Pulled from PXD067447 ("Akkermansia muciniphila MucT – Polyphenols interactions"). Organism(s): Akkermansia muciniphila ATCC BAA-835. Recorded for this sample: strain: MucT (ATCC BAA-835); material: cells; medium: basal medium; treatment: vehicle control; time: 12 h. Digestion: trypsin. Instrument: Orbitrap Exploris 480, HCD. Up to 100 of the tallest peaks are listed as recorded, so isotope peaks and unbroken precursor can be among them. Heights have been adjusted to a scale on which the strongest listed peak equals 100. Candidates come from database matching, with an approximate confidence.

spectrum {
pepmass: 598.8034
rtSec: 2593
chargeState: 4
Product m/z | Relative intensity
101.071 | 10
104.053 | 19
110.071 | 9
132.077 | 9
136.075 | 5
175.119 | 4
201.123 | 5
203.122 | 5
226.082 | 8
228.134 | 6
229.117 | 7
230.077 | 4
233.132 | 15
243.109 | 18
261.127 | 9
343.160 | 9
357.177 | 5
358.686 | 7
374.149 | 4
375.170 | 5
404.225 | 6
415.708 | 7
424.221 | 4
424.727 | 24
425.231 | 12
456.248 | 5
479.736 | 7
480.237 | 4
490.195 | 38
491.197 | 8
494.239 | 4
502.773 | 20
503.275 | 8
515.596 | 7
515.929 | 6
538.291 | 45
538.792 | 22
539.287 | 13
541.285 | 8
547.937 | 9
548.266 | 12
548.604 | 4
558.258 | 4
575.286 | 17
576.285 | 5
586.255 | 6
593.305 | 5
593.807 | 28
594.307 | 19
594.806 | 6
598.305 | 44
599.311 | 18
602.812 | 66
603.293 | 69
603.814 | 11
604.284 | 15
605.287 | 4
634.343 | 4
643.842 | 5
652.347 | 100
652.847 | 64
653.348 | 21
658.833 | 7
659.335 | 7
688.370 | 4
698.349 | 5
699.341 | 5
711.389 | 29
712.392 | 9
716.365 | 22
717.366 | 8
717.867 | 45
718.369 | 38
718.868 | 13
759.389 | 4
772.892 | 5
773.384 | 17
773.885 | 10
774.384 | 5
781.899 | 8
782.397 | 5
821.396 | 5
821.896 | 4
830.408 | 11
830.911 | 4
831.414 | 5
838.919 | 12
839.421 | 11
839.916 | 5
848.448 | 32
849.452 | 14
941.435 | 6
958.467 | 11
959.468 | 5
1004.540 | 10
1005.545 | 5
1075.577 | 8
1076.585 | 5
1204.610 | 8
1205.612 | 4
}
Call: M[Oxidation]INDLINQMVEAGVHLGHQTR
ID confidence: 99%
Mods: oxidation on M1; Theoretical neutral mass: 2391.1787 Da; Precursor error: +2.4 ppm; Bonds covered: 15 of 20; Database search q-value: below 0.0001; Protein: Small ribosomal subunit protein uS2 (rpsB, B2UPX6); Species: Akkermansia muciniphila; Stretches of unproven order: M1-I2, G13-V14, L16-G17, Q19-T20
Ion assignments: 101.071 Imm-Q, 104.053 Imm-M, 110.071 Imm-H, 175.119 y(1), 201.123 internal-DL-CO, 228.134 internal-IN, 229.117 internal-DL, 230.077 internal-ND, 233.132 a(2), 243.109 internal-NQ, 261.127 b(2), 343.160 internal-IND, 357.177 internal-VEAG, 374.149 internal-NQM, 375.170 b(3), 404.225 y(3), 424.727 y(7)++, 425.231 y(7)++ 13C, 456.248 internal-INDL, 490.195 b(4), 491.197 b(4) 13C, 502.773 y(9)++, 503.275 y(9)++ 13C, 538.291 y(10)++, 538.792 y(10)++ 13C, 541.285 y(4), 586.255 b(5)-NH3, 593.807 y(11)-H2O++, 594.307 y(11)-H2O++ 13C, 594.806 y(11)-H2O++ 13C2, 602.812 y(11)++, 652.347 y(12)++, 652.847 y(12)++ 13C, 653.348 y(12)++ 13C2, 688.370 a(6), 698.349 b(6)-H2O, 699.341 b(6)-NH3, 711.389 y(6), 712.392 y(6) 13C, 716.365 b(6), 717.366 b(6) 13C, 717.867 y(13)++, 718.369 y(13)++ 13C, 718.868 y(13)++ 13C2, 772.892 y(14)-H2O++, 773.384 y(14)-NH3++, 773.885 y(14)-NH3++ 13C, 774.384 y(14)-NH3++ 13C2, 781.899 y(14)++, 782.397 y(14)++ 13C, 830.408 b(7), 831.414 b(7) 13C, 838.919 y(15)++, 839.421 y(15)++ 13C, 839.916 y(15)++ 13C2, 848.448 y(7), 849.452 y(7) 13C, 941.435 b(8)-NH3, 958.467 b(8), 959.468 b(8) 13C, 1004.540 y(9), 1005.545 y(9) 13C, 1075.577 y(10), 1076.585 y(10) 13C, 1204.610 y(11), 1205.612 y(11) 13C